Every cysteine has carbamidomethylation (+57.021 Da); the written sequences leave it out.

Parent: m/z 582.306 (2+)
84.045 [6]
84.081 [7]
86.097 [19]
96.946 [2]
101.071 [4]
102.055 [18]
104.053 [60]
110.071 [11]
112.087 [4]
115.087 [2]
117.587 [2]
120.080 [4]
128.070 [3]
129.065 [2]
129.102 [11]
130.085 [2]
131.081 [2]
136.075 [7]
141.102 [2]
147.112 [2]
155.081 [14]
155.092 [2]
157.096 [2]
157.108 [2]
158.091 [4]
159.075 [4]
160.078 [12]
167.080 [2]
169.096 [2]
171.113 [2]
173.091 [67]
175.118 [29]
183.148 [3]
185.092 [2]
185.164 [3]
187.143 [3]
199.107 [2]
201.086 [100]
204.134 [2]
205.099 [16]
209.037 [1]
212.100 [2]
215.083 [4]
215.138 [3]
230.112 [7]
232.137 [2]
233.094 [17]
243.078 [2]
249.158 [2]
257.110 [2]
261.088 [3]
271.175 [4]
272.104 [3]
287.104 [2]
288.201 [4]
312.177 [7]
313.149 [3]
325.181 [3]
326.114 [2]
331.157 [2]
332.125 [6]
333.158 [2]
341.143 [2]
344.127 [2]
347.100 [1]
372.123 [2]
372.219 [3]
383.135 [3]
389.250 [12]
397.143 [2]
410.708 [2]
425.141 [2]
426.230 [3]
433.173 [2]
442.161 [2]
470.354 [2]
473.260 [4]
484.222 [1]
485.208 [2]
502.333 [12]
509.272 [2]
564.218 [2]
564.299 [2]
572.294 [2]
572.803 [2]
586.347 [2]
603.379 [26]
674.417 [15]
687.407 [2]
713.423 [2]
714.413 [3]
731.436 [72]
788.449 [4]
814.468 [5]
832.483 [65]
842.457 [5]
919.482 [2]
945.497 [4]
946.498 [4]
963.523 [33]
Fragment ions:
  175.118 y1
  288.201 y2
  389.250 y3
  502.333 y4
  603.379 y5
  674.417 y6
  731.436 y7
  832.483 y8
  963.523 y9
  201.086 b2
  332.125 b3
  433.173 b4
  157.108 y1-H2O
  158.091 y1-NH3
  271.175 y2-NH3
  372.219 y3-NH3
  586.347 y5-NH3
  713.423 y7-H2O
  714.413 y7-NH3
  814.468 y8-H2O
  946.498 y9-NH3
  473.260 y9-H2O++
  173.091 a2
  101.071 internal GA-CO
  129.065 internal GA
  131.081 internal TG-CO
  159.075 internal TG
  187.143 internal TL-CO
  205.099 internal MT-CO
  212.100 internal TGA-H2O
  215.083 internal MT-H2O
  215.138 internal TL
  230.112 internal TGA
  233.094 internal MT
  243.078 internal EM-H2O
  261.088 internal EM
  331.157 internal TGAT
  84.045 Imm-E-H2O
  86.097 Imm-L/I
  102.055 Imm-E
  104.053 Imm-M
  112.087 Imm-R-NH3
First choice: AEMTGATLTLR
Confidence in the match: confident
PTMs: none
Formula: C48H86N14O17S
Matched intensity: 78%
Bonds covered: 9 of 10
Measured neutral mass: 1162.597 Da
Order taken from the database: A1-E2

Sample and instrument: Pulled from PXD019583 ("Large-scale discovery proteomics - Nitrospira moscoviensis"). Source species: Nitrospira moscoviensis. Recorded for this sample: run type: fraction series; strain: M-1; genome: NZ_CP011801.1; material: cells; medium: NOB mineral salts medium with nitrite; setting: membrane bioreactor, steady state; extract: soluble protein fraction, high pH reversed-phase fractionated; fraction: high pH fraction 4. The protein sample was treated with trypsin for digestion. The mass spectrometer used for acquisition was Q Exactive.